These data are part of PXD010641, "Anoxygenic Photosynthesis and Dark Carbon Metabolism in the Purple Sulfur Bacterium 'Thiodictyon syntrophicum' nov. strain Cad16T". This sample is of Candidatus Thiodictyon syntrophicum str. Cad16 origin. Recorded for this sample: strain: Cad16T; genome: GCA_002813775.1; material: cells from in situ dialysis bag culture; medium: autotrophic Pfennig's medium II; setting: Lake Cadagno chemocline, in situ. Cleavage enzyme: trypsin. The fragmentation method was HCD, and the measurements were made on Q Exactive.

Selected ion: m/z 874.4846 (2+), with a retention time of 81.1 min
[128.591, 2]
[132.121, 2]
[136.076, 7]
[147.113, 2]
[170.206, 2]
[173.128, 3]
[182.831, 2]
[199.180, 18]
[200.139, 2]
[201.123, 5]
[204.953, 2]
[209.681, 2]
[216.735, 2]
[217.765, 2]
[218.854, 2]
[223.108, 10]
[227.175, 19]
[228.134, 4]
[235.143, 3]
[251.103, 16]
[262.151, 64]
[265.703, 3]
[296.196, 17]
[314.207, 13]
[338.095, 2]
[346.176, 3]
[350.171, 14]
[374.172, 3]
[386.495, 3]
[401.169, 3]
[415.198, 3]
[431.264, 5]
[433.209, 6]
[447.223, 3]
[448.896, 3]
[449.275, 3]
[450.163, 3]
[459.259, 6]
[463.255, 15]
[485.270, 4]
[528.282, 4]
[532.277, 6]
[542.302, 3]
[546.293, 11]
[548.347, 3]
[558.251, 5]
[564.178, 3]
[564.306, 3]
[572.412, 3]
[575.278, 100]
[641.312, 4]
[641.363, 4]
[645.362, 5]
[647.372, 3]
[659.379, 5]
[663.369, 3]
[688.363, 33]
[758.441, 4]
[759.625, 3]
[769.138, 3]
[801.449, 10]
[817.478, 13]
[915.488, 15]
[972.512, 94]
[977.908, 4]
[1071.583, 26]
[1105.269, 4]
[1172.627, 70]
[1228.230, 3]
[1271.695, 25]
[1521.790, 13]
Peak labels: 262.151 = y2, 575.278 = y5, 688.363 = y6, 801.449 = y7, 915.488 = y8, 972.512 = y9, 1071.583 = y10, 1172.627 = y11, 1271.695 = y12, 1521.790 = y14, 227.175 = b2, 314.207 = b3, 558.251 = y5-NH3, 296.196 = b3-H2O, 459.259 = b4-H2O, 659.379 = b6-H2O, 758.441 = b7-H2O, 199.180 = a2, 173.128 = IS-CO internal, 200.139 = NI-CO internal, 201.123 = IS internal, 223.108 = SY-CO internal, 228.134 = NI internal, 251.103 = SY internal, 350.171 = SYV internal, 401.169 = PTDS internal, 463.255 = ISYV internal, 136.076 = imm. Y
Candidate: LISYVTVGNIIPTDSR
Estimated confidence: 99%
Formula: C78H130N20O25
Calculated mass: 1746.9516 Da
Mass error: +1.7 ppm
Matched intensity: 80%
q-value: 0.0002
Protein match: Acetyl-CoA acetyltransferase (THSYN_06770, A0A2K8U520)
Position in protein: 48-63
Species: Candidatus Thiodictyon
Residues the ladder does not order: P12-D14, S15-R16